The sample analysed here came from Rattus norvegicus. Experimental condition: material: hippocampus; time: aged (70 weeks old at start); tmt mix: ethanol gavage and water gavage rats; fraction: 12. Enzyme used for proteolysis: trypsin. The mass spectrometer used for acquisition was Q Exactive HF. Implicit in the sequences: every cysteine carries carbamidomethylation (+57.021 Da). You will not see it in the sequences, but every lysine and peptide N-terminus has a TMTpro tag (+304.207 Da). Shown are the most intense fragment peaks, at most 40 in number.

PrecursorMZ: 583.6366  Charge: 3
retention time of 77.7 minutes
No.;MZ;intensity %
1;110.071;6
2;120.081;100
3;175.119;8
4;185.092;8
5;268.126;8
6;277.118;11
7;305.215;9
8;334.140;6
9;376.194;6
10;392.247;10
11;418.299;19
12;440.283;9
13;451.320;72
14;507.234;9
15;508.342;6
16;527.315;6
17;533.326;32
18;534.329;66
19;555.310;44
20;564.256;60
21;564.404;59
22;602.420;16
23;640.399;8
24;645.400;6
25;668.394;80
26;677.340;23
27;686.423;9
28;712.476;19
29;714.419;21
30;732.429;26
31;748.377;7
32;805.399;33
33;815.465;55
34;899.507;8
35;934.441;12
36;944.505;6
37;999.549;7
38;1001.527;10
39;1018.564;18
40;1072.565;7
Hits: {"SYIFEGALGMSNR": 0.99}
Formula: C71[13C]7H122N18[15N]2O23S | Calculated mass: 1747.8888 Da | Mass error: -0.5 ppm | Explained intensity: 55% | Cleavages seen: 11 of 12 | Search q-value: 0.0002 | Protein: Vacuolar ATPase assembly factor VMA21 (Vma21, A0ABK0M2Z8) | Organism: Rattus norvegicus | Neutral mass: 1747.888 Da | Order taken from the database: S11-N12
Marked peaks: imm F 120.081, y1 175.119, int(FE) 277.118, cleaved tag 305.215, int(FEG) 334.140, y3 376.194, b1 392.247, y4 507.234, a2 527.315, b2 555.310, y5 564.256, a3 640.399, b3 668.394, y6 677.340, y7 748.377, y8 805.399, b4 815.465, y9 934.441, b5 944.505, b6 1001.527, b7 1072.565